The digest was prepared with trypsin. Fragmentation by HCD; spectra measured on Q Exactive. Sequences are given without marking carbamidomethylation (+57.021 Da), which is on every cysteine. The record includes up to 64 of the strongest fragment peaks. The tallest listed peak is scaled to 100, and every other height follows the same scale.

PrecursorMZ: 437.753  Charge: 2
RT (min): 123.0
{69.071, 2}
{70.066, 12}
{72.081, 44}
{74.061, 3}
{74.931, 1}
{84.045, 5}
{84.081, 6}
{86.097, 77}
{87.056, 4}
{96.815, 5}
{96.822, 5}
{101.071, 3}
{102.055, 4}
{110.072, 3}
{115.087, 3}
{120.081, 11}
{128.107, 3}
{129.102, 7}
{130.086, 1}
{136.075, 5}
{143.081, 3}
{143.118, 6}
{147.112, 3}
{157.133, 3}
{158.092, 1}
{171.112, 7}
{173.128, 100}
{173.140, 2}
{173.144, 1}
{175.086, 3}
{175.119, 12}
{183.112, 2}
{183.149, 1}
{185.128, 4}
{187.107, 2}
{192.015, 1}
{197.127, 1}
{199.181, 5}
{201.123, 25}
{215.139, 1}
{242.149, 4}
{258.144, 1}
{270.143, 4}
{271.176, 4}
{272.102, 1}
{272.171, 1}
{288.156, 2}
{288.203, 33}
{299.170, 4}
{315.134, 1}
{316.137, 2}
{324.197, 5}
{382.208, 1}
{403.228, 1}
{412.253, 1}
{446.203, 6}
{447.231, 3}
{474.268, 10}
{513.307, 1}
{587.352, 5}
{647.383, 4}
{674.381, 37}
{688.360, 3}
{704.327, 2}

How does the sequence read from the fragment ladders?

The precursor at m/z 437.753 with charge 2+ has a neutral mass of 873.491 Da.

y ions: C-terminus first, starting mass water plus a proton (19.018):
y1 175.119: +156.101 = R
y2 288.203: +113.084 = L/I
y3 403.228: +115.025 = D
y4 474.268: +71.040 = A
y5 587.352: +113.084 = L/I
y6 674.381: +87.029 = S
Beyond the last y ion, up to the whole peptide (MH+): 200.12 = possibly L/I + S, or T + V

In the b series, reading runs from the N-terminus and begins at a proton (1.007):
b2 201.123: +200.116 = possibly L/I + S, or T + V
b3 288.156: +87.033 = S

From these steps alone: (200.116 Da)SLADLR. L = Leu or Ile.

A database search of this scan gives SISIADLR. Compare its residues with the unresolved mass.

SI accounts for the 200.116 gap (calc. 200.116).
The whole peptide comes to 873.492 Da, against 873.491 measured.

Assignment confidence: very strong
Interpreted peaks: 86.097 [imm. L/I]; 157.133 [internal-IA-CO]; 158.092 [y1-NH3]; 173.128 [a2]; 175.119 [y1]; 183.112 [b2-H2O]; 185.128 [internal-IA]; 201.123 [b2]; 270.143 [b3-H2O]; 271.176 [y2-NH3]; 288.156 [b3]; 288.203 [y2]; 403.228 [y3]; 474.268 [y4]; 587.352 [y5]; 674.381 [y6]